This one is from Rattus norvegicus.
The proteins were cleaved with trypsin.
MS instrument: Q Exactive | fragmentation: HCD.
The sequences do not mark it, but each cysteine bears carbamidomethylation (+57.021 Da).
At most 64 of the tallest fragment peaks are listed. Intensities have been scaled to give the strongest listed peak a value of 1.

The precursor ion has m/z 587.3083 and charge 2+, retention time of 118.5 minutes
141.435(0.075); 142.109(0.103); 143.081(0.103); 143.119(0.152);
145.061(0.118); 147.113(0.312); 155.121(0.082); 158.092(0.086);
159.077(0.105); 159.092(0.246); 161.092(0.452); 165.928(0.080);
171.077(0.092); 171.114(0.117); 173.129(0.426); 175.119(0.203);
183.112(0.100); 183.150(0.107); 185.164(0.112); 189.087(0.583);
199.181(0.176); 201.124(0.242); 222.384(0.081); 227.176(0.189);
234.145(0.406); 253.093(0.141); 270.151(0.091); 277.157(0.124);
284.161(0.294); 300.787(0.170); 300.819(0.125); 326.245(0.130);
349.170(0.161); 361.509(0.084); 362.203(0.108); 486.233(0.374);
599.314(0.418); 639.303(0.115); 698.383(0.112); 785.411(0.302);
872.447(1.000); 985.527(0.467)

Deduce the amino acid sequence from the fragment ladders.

The precursor at m/z 587.3083 with charge 2+ has a neutral mass of 1172.602 Da.

y ions, from the C-terminus, starting at water plus a proton (19.018):
y1 147.113: +128.095 = K
y2 234.145: +87.032 = S
y3 349.170: +115.025 = D
y4 486.233: +137.063 = H
y5 599.314: +113.081 = L/I
y6 698.383: +99.069 = V
y7 785.411: +87.028 = S
y8 872.447: +87.036 = S
y9 985.527: +113.080 = L/I
Subtracting the last y ion from MH+: 188.08 = possibly S + T

What the steps support is [gap 188.08]LSSVLHDSK; they leave the rest open. Any L could be I.

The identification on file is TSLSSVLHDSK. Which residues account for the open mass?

TS accounts for the 188.08 gap (calc. 188.080).
The whole peptide comes to 1172.604 Da, against 1172.602 measured.

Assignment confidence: 99%
Marked peaks: 872.447 -> y8, 189.087 -> b2, 985.527 -> y9, 161.092 -> a2, 173.129 -> SL-CO internal, 599.314 -> y5, 234.145 -> y2, 486.233 -> y4, 147.113 -> y1, 785.411 -> y7, 284.161 -> b3-H2O, 201.124 -> SL internal, 349.170 -> y3, 253.093 -> HD internal, 698.383 -> y6, 183.112 -> SL-H2O internal, 171.077 -> b2-H2O